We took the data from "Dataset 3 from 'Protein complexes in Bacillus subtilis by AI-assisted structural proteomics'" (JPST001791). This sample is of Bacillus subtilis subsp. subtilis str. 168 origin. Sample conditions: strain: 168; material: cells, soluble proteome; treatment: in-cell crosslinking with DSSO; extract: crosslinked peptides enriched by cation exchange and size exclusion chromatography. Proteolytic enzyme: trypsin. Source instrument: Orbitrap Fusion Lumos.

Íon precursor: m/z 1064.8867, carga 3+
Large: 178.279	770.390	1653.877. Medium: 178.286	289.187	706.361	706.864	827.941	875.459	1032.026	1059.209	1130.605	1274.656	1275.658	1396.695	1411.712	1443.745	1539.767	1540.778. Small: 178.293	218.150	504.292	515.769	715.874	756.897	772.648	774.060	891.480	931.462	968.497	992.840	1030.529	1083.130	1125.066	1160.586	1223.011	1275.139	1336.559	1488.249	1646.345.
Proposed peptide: RYALPNSEVMIHQPLGGAQGQATEIEIAAK - 90%
Chemical formula: C139H226N40O44S
Precursor error: -0.5 ppm
Bond coverage: 11 of 29
Protein's organism: Bacillus subtilis
Observed mass: 3191.638 Da
Residues the ladder does not order: R1-L4, P5-E8, M10-I11, P14-L15, G16-Q19, G20-E24, I25-I27, A29-K30
Interpreted peaks:
218.150	y2
289.187	y3
504.292	b4
515.769	b9^2
706.361	b12^2
706.864	b12^2 M+1
770.390	b13^2
875.459	b15^2
891.480	y18^2
931.462	b8
1030.529	b9
1032.026	b19^2
1059.209	prec-NH3^3
1130.605	y11
1274.656	b11
1275.139	b24^2
1275.658	b11 M+1
1411.712	b12
1443.745	y15
1488.249	b28^2
1539.767	b13
1540.778	b13 M+1
1653.877	y17